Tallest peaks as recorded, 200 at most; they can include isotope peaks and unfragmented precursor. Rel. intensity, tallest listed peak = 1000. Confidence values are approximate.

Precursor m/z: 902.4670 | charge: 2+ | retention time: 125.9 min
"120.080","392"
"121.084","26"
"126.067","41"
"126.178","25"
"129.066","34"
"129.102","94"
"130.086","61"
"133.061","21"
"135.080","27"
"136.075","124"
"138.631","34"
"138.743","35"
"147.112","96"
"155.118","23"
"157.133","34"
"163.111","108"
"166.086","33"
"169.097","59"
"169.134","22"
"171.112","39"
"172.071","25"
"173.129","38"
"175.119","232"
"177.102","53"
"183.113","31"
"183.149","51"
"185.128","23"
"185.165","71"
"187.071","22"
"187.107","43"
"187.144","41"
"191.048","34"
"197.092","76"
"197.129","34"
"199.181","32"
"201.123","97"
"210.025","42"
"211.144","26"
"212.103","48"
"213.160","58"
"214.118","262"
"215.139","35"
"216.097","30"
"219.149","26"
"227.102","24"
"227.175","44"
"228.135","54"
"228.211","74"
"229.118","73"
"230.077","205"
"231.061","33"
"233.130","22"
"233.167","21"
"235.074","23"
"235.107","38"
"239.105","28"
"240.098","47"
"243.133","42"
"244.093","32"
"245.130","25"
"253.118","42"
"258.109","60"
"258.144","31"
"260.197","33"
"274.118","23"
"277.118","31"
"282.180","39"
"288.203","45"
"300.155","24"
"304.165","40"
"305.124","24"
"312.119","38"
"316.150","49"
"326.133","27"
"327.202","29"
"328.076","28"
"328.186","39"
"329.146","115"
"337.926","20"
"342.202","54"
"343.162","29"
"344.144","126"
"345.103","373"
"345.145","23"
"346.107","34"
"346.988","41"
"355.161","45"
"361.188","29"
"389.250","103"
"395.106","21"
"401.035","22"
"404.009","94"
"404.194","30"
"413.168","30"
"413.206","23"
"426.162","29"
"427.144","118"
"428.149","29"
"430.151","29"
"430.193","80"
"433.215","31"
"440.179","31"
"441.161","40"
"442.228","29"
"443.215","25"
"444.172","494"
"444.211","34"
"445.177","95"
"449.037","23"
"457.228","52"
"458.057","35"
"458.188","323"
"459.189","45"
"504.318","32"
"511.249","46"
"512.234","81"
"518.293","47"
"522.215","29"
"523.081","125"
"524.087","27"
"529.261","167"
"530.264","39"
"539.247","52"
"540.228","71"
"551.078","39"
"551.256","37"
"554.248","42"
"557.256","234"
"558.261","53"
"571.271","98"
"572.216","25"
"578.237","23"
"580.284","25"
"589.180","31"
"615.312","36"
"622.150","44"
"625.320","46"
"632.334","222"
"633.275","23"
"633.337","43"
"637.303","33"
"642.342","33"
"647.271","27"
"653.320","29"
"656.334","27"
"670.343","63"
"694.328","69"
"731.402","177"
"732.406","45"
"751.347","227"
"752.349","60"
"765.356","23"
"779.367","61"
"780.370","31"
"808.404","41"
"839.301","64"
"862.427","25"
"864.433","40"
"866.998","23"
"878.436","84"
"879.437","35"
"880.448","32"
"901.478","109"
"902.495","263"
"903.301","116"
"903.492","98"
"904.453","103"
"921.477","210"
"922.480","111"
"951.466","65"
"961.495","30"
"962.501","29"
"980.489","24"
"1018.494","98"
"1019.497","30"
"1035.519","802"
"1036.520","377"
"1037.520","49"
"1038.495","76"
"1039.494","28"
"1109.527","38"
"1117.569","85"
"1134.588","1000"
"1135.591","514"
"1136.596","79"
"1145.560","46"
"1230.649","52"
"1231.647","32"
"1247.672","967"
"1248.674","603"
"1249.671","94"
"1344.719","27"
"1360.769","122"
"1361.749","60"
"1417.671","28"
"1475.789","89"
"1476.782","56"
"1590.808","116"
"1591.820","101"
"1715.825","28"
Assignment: VNDDIIVNW[Trp->Kynurenin]VNETLR
Assignment confidence: fairly confident, 90%
Modifications: oxidation to kynurenine on W9
Theoretical neutral mass: 1802.9163 Da
Precursor mass error: +1.8 ppm
Explained intensity: 63%
Backbone bonds with an ion: 13 of 14
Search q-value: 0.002
Precursor neutral mass: 1802.919 Da
Order not shown by the fragments: V1-N2
Annotated peaks:
175.12  y1
185.17  int IV-CO
187.14  int TL-CO
197.09  b2-NH3
197.13  int TL-H2O
199.18  int II-CO
201.12  int DI-CO
213.16  int IV
214.12  b2
215.14  int TL
216.10  int NE-CO
227.18  int II
229.12  int DI
230.08  int ND
231.06  int DD
244.09  int NE
288.20  y2
305.12  int NW[Trp->Kynurenin]
312.12  b3-NH3
327.20  int IVN
329.15  b3
342.20  int DII
343.16  int VNE
344.14  int DDI
345.10  int NDD
345.15  int DDI M+1
346.11  int NDD M+1
389.25  y3
404.19  int VNW[Trp->Kynurenin]
426.16  b4-H2O
427.14  b4-NH3
428.15  b4-NH3 M+1
444.17  b4
444.21  int VNET
445.18  b4 M+1
457.23  int DDII
458.19  int NDDI
459.19  int NDDI M+1
518.29  y4
529.26  a5
530.26  a5 M+1
539.25  b5-H2O
540.23  b5-NH3
557.26  b5
558.26  b5 M+1
615.31  y5-NH3
632.33  y5
633.34  y5 M+1
642.34  a6
653.32  b6-NH3
670.34  b6
731.40  y6
732.41  y6 M+1
904.45  y7-NH3
921.48  y7
922.48  y7 M+1
1018.49  y8-NH3
1019.50  y8-NH3 M+1
1035.52  y8
1036.52  y8 M+1
1037.52  y8 M+2
1117.57  y9-NH3
1134.59  y9
1135.59  y9 M+1
1136.60  y9 M+2
1230.65  y10-NH3
1231.65  y10-NH3 M+1
1247.67  y10
1248.67  y10 M+1
1249.67  y10 M+2
1475.79  y12
1476.78  y12 M+1
1590.81  y13
1591.82  y13 M+1

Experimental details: The sample material stems from Homo sapiens. The study asks how acute myeloid leukemia cells become resistant to venetoclax and gilteritinib, with RAS pathway stimulation as the suspected cause. Kinome profiling by multiplexed kinase inhibitor bead enrichment compared MOLM-14 cells with wild type or G12C-mutant NRAS, either treatment-naive or venetoclax resistant. Conditions of this sample: strain: MOLM-14; material: cells; genotype: NRAS G12C; extract: multiplexed kinase inhibitor bead enrichment. Proteolysis was carried out with trypsin. Precursors were fragmented using HCD; instrument: Q Exactive HF.